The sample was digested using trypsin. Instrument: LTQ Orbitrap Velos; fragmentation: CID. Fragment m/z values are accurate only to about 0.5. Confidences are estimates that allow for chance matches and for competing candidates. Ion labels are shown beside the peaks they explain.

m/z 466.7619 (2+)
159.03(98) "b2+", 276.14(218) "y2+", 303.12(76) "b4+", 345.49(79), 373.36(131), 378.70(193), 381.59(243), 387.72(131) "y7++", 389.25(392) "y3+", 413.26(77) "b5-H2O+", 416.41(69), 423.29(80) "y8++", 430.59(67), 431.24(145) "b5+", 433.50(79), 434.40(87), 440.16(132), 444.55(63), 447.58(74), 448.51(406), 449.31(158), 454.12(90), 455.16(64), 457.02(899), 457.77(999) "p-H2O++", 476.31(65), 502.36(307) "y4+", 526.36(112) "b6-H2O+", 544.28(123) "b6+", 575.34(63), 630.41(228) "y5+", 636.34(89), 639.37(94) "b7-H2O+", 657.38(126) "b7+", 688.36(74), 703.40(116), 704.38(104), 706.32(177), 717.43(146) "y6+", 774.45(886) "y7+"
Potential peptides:
#1 SAGSQILTR: 99%
Mods: none | Theoretical neutral mass: 931.5087 Da | Mass error: +0.6 ppm | Bond coverage: 7 of 8 | Neutral mass: 931.509 Da | Order not fixed by the main ion series: T8-R9